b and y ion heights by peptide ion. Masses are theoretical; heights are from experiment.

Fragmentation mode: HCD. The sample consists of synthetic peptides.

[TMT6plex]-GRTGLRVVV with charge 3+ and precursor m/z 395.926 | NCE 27
118.086 999 y1
217.155 375 y2
222.150 875 b2(2+)
272.674 250 b3(2+)
357.727 250 b5(2+)
372.242 125 y7(2+)
435.777 125 b6(2+)
642.430 250 y6
743.477 250 y7

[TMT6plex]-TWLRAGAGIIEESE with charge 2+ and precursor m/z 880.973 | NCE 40
148.060 679 y1
235.092 859 y2
331.218 559 b1
364.135 60 y3
493.293 60 b7(2+)
517.297 370 b2
521.803 999 b8(2+)
578.345 909 b9(2+)
630.381 350 b3
634.887 749 b10(2+)
699.409 909 b11(2+)
763.930 290 b12(2+)
786.482 120 b4
807.446 110 b13(2+)
1042.599 360 b8
1155.684 290 b9
1268.768 70 b10
1397.810 80 b11

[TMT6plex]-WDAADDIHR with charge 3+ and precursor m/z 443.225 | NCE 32
156.593 90 y2(2+)
175.119 290 y1
213.135 110 y3(2+)
270.648 80 y4(2+)
312.178 430 y2
328.162 90 y5(2+)
363.680 50 y6(2+)
416.250 60 b1
425.262 340 y3
531.276 999 b2
540.289 340 y4
602.314 749 b3
655.316 490 y5
673.351 170 b4
726.353 130 y6
788.378 110 b5
797.390 10 y7
903.405 200 b6
912.417 10 y8
1016.489 10 b7

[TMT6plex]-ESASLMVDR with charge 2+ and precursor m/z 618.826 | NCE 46
175.119 999 y1
290.146 70 y2
359.213 200 b1
389.214 50 y3
446.245 180 b2
517.282 270 b3
520.255 40 y4
604.314 769 b4
633.339 30 y5
717.398 290 b5
720.371 30 y6
791.408 20 y7
848.439 80 b6
878.440 80 y8
1062.534 30 b8

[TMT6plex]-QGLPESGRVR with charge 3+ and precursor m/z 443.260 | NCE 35
175.119 290 y1
244.159 30 y4(2+)
274.187 50 y2
287.675 999 y5(2+)
352.196 10 y6(2+)
358.229 130 b1
400.722 360 y7(2+)
415.250 699 b2
457.264 30 y8(2+)
485.775 140 y9(2+)
487.310 30 y4
527.796 220 b8(2+)
528.334 679 b3
574.342 100 y5
577.330 70 b9(2+)
703.385 40 y6
754.430 160 b5
800.437 120 y7
970.543 20 y9

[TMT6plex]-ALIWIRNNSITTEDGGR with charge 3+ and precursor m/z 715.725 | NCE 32
175.119 260 y1
289.162 999 y3
301.207 140 b1
404.189 140 y4
414.291 120 b2
491.824 80 b6(2+)
527.375 200 b3
533.231 40 y5
605.867 40 b8(2+)
634.279 40 y6
649.383 90 b9(2+)
705.925 60 b10(2+)
713.455 140 b4
735.327 140 y7
756.448 70 b11(2+)
806.972 40 b12(2+)
826.539 50 b5
848.411 50 y8
866.442 40 y15(2+)
871.494 60 b13(2+)
922.984 50 y16(2+)
929.007 250 b14(2+)
935.443 60 y9
986.029 40 b16(2+)
1163.529 40 y11

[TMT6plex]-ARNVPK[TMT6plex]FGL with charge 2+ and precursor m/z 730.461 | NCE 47
132.102 37 y1
189.123 37 y2
301.207 999 b1
457.308 962 b2
562.869 111 b6(2+)
571.351 925 b3
670.420 222 b4
693.450 222 y4
767.473 296 b5
790.502 962 y5
889.571 74 y6
1003.614 37 y7

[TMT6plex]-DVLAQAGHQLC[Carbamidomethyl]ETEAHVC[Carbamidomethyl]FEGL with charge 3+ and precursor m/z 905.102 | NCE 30
132.102 30 y1
189.123 30 y2
318.166 40 y3
345.197 130 b1
444.266 100 b2
465.234 60 y4
511.285 500 b8(2+)
557.350 160 b3
575.314 999 b9(2+)
625.265 160 y5
628.387 180 b4
631.856 440 b10(2+)
711.872 160 b11(2+)
756.445 220 b5
776.393 200 b12(2+)
826.917 100 b13(2+)
827.482 150 b6
861.392 300 y7
884.504 470 b7
891.438 480 b14(2+)
915.401 40 y15(2+)
926.957 839 b15(2+)
932.429 60 y8
995.486 290 b16(2+)
1021.563 120 b8
1045.020 150 b17(2+)
1149.621 50 b9
1162.520 50 y10
1291.602 30 b21(2+)
1451.593 90 y12
1564.677 70 y13

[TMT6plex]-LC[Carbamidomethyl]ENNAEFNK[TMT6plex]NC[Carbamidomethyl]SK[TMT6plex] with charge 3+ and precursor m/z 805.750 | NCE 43
343.254 999 b1
376.276 589 y1
463.308 440 y2
503.285 519 b2
547.823 80 y5(2+)
604.845 50 y6(2+)
623.338 340 y3
632.328 330 b3
678.379 90 y7(2+)
737.381 370 y4
746.370 370 b4
778.419 50 y9(2+)
839.935 30 b10(2+)
860.413 400 b5
892.462 30 y11(2+)
931.451 230 b6
1036.998 40 y13(2+)
1060.493 210 b7
1094.639 40 y5
1207.562 50 b8
1321.604 60 b9

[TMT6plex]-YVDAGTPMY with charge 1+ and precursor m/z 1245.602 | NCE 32
313.122 30 y2
393.234 390 b1
410.174 100 y3
492.302 250 b2
511.222 10 y4
607.329 999 b3
678.366 310 b4
735.387 589 b5
836.435 719 b6
933.488 30 b7
1064.528 110 b8

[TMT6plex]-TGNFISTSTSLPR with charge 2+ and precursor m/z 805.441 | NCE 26
175.119 287 y1
272.172 698 y2
331.218 753 b1
385.256 178 y3
388.239 274 b2
502.282 506 b3
573.336 137 y5
649.351 643 b4
660.367 205 y6
761.415 315 y7
762.435 985 b5
848.447 999 y8
849.467 493 b6
950.514 219 b7
961.531 520 y9
1037.547 150 b8
1138.594 150 b9
1225.626 383 b10
1279.664 616 y12
1338.710 561 b11
1435.763 137 b12

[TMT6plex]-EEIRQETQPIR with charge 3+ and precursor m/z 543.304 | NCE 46
175.119 999 y1
193.132 20 y3(2+)
288.203 60 y2
359.213 380 b1
372.206 10 y6(2+)
379.224 140 b4(2+)
385.256 390 y3
443.253 80 b5(2+)
488.255 809 b2
507.775 260 b6(2+)
513.314 70 y4
514.286 30 y8(2+)
558.298 200 b7(2+)
570.828 140 y9(2+)
601.339 220 b3
614.362 240 y5
622.328 250 b8(2+)
635.349 40 y10(2+)
670.854 30 b9(2+)
727.396 50 b10(2+)
743.405 130 y6
757.441 60 b4
871.463 150 y7
1115.589 20 b7
1243.648 10 b8
1269.691 30 y10

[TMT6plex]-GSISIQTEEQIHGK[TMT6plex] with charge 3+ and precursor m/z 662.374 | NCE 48
285.682 270 y3(2+)
287.192 90 b1
374.224 360 b2
376.276 220 y1
433.297 999 y2
487.308 380 b3
570.356 360 y3
574.340 989 b4
683.440 40 y4
687.424 270 b5
815.482 150 b6
916.530 40 b7
1045.573 40 b8
1174.615 20 b9